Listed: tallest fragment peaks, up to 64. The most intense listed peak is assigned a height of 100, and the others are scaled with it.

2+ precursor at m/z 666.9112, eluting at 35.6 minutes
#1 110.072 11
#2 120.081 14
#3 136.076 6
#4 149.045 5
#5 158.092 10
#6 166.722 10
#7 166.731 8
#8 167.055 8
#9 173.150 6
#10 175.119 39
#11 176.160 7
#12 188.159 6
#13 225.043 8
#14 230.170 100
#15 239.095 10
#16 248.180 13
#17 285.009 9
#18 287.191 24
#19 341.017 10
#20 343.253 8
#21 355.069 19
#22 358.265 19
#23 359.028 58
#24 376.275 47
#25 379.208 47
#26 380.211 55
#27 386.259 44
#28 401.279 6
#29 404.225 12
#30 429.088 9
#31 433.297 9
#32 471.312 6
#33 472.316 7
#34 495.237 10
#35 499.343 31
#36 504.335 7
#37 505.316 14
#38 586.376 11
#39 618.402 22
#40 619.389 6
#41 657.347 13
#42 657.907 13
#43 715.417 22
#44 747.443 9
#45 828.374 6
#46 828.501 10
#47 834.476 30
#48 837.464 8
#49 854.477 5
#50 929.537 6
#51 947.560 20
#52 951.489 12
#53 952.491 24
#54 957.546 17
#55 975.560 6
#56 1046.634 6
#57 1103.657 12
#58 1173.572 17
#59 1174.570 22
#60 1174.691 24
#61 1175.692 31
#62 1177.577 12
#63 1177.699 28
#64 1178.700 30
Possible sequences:
* [+229.1629]-GVISELEK[+229.1629]	99%
Modifications: a TMT 6/10/11-plex tag on the N-terminus and a TMT 6/10/11-plex tag on K8
Theoretical neutral mass: 1331.8066 Da
Mass error: +0.9 ppm
Intensity explained: 39%
Bonds covered: 7 of 7
Protein match: ATP-dependent Clp protease ATP-binding subunit ClpA (clpA, A0A6P1ZJ79)
Location: 270-277
Precursor neutral mass: 1331.808 Da
Peaks accounted for:
#1 110.072 11 <none>
#2 120.081 14 <none>
#3 136.076 6 <none>
#4 149.045 5 <none>
#5 158.092 10 <none>
#6 166.722 10 <none>
#7 166.731 8 <none>
#8 167.055 8 <none>
#9 173.150 6 <none>
#10 175.119 39 <none>
#11 176.160 7 <none>
#12 188.159 6 <none>
#13 225.043 8 <none>
#14 230.170 100 <whole tag>
#15 239.095 10 <none>
#16 248.180 13 <none>
#17 285.009 9 <none>
#18 287.191 24 <b1>
#19 341.017 10 <none>
#20 343.253 8 <none>
#21 355.069 19 <none>
#22 358.265 19 <a2>
#23 359.028 58 <none>
#24 376.275 47 <y1>
#25 379.208 47 <none>
#26 380.211 55 <none>
#27 386.259 44 <b2>
#28 401.279 6 <none>
#29 404.225 12 <none>
#30 429.088 9 <none>
#31 433.297 9 <none>
#32 471.312 6 <none>
#33 472.316 7 <none>
#34 495.237 10 <none>
#35 499.343 31 <b3>
#36 504.335 7 <none>
#37 505.316 14 <y2>
#38 586.376 11 <b4>
#39 618.402 22 <y3>
#40 619.389 6 <none>
#41 657.347 13 <none>
#42 657.907 13 <prec-H2O(2+)>
#43 715.417 22 <b5>
#44 747.443 9 <y4>
#45 828.374 6 <none>
#46 828.501 10 <b6>
#47 834.476 30 <y5>
#48 837.464 8 <none>
#49 854.477 5 <none>
#50 929.537 6 <none>
#51 947.560 20 <y6>
#52 951.489 12 <none>
#53 952.491 24 <none>
#54 957.546 17 <b7>
#55 975.560 6 <none>
#56 1046.634 6 <y7>
#57 1103.657 12 <none>
#58 1173.572 17 <none>
#59 1174.570 22 <none>
#60 1174.691 24 <none>
#61 1175.692 31 <none>
#62 1177.577 12 <none>
#63 1177.699 28 <none>
#64 1178.700 30 <none>

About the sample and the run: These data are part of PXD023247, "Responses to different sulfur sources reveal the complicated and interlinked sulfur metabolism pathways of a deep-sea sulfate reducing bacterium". Sample: Oceanidesulfovibrio marinus. Conditions of this sample: run type: fraction series; strain: CS1; material: cells. Proteolysis was carried out with trypsin. Instrument used: Q Exactive Plus. Fragmentation used: HCD.